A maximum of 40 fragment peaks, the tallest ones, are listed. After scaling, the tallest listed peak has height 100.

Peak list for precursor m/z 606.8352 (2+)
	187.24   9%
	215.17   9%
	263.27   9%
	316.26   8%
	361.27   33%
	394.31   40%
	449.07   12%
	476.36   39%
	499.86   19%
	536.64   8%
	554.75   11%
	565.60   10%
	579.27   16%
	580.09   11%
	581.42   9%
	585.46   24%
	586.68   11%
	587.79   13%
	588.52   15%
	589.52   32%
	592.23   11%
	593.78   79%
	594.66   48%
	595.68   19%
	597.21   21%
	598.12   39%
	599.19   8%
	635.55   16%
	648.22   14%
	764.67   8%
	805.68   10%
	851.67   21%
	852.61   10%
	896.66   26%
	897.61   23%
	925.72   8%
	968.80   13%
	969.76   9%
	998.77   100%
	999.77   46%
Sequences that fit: {"TIFSEYALIR": "99%"}
Mods: none
Calculated mass: 1211.6550 Da
Bonds covered: 5 of 9
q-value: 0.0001
Matched peaks: 187.24 is a2, 215.17 is b2, 499.86 is y8²⁺, 598.12 is prec-H2O²⁺, 635.55 is y5, 764.67 is y6, 851.67 is y7, 852.61 is y7 M+1, 925.72 is b8, 998.77 is y8, 999.77 is y8 M+1

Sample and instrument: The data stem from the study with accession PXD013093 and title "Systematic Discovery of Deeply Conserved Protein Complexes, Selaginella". The material is from Selaginella moellendorffii. Sample details: run type: fraction series; material: green tissue; extract: native protein extract, size exclusion chromatography; fraction: SEC fraction 20. The proteins underwent trypsin digestion. Instrument of acquisition: Orbitrap Fusion Lumos. Low-resolution MS/MS; allow 0.5 m/z on fragment masses.